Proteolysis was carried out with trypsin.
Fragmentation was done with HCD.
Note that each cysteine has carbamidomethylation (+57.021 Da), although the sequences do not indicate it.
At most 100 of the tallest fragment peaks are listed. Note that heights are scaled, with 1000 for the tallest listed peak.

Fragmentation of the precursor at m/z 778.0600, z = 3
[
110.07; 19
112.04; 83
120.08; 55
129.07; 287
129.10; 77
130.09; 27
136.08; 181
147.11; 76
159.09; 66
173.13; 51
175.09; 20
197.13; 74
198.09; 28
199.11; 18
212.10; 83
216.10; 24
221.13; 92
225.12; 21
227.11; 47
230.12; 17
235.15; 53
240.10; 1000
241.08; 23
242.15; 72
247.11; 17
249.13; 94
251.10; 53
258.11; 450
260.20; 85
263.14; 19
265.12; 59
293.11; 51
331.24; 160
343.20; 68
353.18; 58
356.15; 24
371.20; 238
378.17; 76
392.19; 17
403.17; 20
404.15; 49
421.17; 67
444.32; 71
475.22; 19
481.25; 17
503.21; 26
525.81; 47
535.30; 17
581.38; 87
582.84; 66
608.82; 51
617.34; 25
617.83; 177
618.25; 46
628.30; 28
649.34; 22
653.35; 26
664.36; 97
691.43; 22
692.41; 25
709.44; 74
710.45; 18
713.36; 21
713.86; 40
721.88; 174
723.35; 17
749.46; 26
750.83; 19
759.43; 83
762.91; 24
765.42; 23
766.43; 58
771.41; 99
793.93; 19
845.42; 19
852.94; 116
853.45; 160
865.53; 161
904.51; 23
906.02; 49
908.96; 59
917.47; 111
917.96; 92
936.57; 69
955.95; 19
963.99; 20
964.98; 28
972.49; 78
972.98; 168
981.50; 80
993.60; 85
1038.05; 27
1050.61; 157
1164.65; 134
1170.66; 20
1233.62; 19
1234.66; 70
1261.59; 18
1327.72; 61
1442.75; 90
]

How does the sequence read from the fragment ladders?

Precursor record: m/z 778.0600 | charge 3+ | neutral mass 2331.158 Da.

Starting from water plus a proton (19.018), the y series reads from the C-terminus:
y1 147.11: +128.09 = K
y2 260.20: +113.09 = L/I
y3 331.24: +71.04 = A
y4 444.32: +113.08 = L/I
y5 581.38: +137.06 = H
y6 709.44: +128.06 = Q
y? 865.53: +156.09 = possibly R, or G + V
y? 936.57: +71.04 = A
y? 993.60: +57.03 = G
y? 1050.61: +57.01 = G
y? 1164.65: +114.04 = N
y? 1327.72: +163.07 = Y
y? 1442.75: +115.03 = D
Between the last y ion and the whole peptide (MH+): 889.42 = a gap, not read here

b ladder (N-terminus first), start = proton (1.007):
b2 258.11: +257.10 = possibly A + W, or C(+57.02) + P, or E + Q
b3 371.20: +113.09 = L/I
b5 628.30: +257.10 = possibly A + W, or C(+57.02) + P, or E + Q

Given the precursor mass, the b ion at 628.30 and the y ion at 1442.75 break bonds that are 262.12 apart: possibly V + Y

Putting the steps together: {257.10}L{257.10}{262.12}DYNGGA{156.09}QHLALK. This is not a full sequence. Leu and Ile weigh the same, so both are written L.

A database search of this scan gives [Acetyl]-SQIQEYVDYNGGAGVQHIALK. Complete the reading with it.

257.10 = [Acetyl]-SQ (calculated 257.101)
257.10 = QE (calculated 257.101)
262.12 = YV (calculated 262.132)
156.09 = GV (calculated 156.090)
The peptide's calculated mass is 2331.150 Da.

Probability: 0.99
Peaks accounted for: imm H at 110.07; internal-GA at 129.07; y1-H2O at 129.10; y1-NH3 at 130.09; imm Y at 136.08; y1 at 147.11; a2 at 230.12; internal-YV-CO at 235.15; b2-H2O at 240.10; b2-NH3 at 241.08; internal-QI at 242.15; b2 at 258.11; y2 at 260.20; internal-YV at 263.14; internal-EY-CO at 265.12; internal-EY at 293.11; y3 at 331.24; a3 at 343.20; b3-H2O at 353.18; b3 at 371.20; internal-YVD at 378.17; internal-EYV at 392.19; internal-QEY-H2O at 403.17; internal-QEY at 421.17; y4 at 444.32; b4-H2O at 481.25; y11++ at 525.81; y5 at 581.38; y12++ at 582.84; b5 at 628.30; y13++ at 664.36; y6-NH3 at 692.41; y6 at 709.44; y14-NH3++ at 713.36; y14++ at 721.88; y15-NH3++ at 762.91; y15++ at 771.41; y16++ at 852.94; y16++ isotope at 853.45; y8 at 865.53; y17-NH3++ at 908.96; y17++ at 917.47; y9 at 936.57; y18-H2O++ at 972.49; y18-NH3++ at 972.98; y18++ at 981.50; y10 at 993.60; y19++ at 1038.05; y11 at 1050.61; y12 at 1164.65; y13 at 1327.72; y14 at 1442.75